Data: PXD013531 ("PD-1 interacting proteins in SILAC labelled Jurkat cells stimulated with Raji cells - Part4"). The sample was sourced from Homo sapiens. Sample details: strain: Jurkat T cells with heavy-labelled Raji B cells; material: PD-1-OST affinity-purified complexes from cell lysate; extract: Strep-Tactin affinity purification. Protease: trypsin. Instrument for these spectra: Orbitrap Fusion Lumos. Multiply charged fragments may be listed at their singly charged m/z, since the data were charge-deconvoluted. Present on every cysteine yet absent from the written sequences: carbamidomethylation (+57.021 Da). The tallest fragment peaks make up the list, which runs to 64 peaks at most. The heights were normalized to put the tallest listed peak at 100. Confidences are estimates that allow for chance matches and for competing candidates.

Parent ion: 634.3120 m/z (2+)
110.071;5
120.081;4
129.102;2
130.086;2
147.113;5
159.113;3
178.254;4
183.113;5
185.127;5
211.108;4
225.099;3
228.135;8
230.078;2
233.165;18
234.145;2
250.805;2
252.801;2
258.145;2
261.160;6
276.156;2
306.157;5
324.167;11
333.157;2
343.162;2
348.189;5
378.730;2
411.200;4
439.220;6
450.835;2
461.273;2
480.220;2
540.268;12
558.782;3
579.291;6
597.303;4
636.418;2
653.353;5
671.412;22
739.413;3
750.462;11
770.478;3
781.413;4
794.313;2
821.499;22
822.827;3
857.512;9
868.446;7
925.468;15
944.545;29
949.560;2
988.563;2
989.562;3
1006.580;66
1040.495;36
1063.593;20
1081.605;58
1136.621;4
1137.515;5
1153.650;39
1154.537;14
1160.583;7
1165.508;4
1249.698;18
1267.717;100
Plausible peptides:
1. LNDGSQITYEK (prob. 0.99)
PTMs: none
Molecular formula: C54H86N14O21
Calculated mass: 1266.6092 Da
Explained intensity: 20%
Protein match: Apoptosis-inducing factor 1, mitochondrial (AIFM1, O95831)
Protein positions: 245-255
Measured neutral mass: 1266.609 Da
Marked peaks:
y1-18 129.10
y1-17 130.09
y1 147.11
b2-17 211.11
b2 228.14
y2-18 258.15
y2 276.16
b3 343.16
y3 439.22
y4 540.27
y5 653.35
y6 781.41
y7 868.45
y8 925.47
y9 1040.50
y10-17 1137.52
y10 1154.54